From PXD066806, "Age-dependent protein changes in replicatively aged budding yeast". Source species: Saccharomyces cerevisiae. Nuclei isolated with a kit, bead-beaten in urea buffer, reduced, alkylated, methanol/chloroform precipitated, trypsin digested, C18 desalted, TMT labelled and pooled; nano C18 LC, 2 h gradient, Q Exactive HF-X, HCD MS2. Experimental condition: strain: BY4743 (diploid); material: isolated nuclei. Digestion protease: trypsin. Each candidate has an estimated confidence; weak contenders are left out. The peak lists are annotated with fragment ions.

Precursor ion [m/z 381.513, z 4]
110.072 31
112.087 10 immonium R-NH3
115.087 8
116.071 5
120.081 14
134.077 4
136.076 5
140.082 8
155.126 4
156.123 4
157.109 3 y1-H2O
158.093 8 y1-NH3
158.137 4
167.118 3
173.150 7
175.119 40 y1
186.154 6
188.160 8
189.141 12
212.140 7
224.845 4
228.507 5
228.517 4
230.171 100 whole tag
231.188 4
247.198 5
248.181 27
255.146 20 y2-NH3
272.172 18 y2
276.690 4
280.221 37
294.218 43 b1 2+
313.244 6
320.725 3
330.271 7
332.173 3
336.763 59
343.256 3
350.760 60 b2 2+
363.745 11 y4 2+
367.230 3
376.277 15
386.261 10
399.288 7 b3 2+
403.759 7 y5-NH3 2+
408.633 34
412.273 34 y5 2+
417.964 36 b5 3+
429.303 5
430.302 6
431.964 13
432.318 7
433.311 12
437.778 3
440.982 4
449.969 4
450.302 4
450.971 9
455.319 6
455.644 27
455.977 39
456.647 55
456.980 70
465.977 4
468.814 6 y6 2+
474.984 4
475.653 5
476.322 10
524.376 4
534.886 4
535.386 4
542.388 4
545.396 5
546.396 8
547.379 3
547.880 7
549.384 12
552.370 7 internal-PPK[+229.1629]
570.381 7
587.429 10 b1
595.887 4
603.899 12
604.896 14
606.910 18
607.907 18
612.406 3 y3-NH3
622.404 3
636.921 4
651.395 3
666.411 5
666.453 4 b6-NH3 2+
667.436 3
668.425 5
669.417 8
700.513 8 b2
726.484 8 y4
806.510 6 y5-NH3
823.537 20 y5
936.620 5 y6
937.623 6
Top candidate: [+229.1629]-K[+229.1629]IPPK[+229.1629]PR [95%]
Theoretical neutral mass: 1522.0328 Da
Cleavages seen: 5 of 6
Observed mass: 1522.023 Da